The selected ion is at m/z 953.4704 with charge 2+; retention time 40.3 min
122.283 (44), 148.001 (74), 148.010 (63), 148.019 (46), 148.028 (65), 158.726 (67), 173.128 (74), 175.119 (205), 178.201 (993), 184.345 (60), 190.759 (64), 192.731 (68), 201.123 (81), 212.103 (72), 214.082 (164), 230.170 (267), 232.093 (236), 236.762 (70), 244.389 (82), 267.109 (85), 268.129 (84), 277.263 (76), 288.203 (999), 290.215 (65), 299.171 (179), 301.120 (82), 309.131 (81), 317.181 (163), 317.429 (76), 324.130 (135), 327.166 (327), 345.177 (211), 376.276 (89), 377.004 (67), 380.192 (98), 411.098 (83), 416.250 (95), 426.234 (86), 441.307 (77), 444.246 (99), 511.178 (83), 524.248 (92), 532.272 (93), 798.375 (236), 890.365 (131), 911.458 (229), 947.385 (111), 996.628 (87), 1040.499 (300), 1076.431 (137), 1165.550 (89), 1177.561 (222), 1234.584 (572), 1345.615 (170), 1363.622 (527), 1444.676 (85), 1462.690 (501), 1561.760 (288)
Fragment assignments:
- 175.119: y1 +R
- 288.203: y2 +I
- 532.272: y4 +ED
- 798.375: y6 +HE
- 911.458: y7 +L
- 1040.499: y8 +E
- 1177.561: y9 +H
- 1234.584: y10 +G
- 1363.622: y11 +E
- 1462.690: y12 +V
- 1561.760: y13 +V
- 232.093: b3 +SGS
- 345.177: b4 +I
- 444.246: b5 +V
- 1345.615: y11-H2O
- 1444.676: y12-H2O
- 214.082: b3-H2O
- 327.166: b4-H2O
- 426.234: b5-H2O
- 317.181: a4
- 416.250: a5
- 173.128: int SI-CO
- 201.123: int SI
- 267.109: int HE
- 324.130: int EGH
- 380.192: int HEL
- 511.178: int HEED
Top hit: SGSIVVEGHELHEEDIR, 0.99
Modifications: none
Calculated mass: 1904.9228 Da
Explained intensity: 64%
Protein: Isoleucine--tRNA ligase, cytoplasmic (Iars1, Q8BU30)
Protein positions: 930-946
Protein's organism: Mus musculus
Precursor neutral mass: 1904.926 Da

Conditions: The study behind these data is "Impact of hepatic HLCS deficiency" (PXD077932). The specimen is from Mus musculus. Sample details: run type: fraction series; material: liver; genotype: Hlcs floxed; time: 24 h fasted; tmt mix: eGFP-injected control and iCre-injected Hlcs liver knockout; fraction: 12. The peptides result from digestion with trypsin. Tandem mass spectra were obtained on Orbitrap Fusion Lumos by means of HCD fragmentation.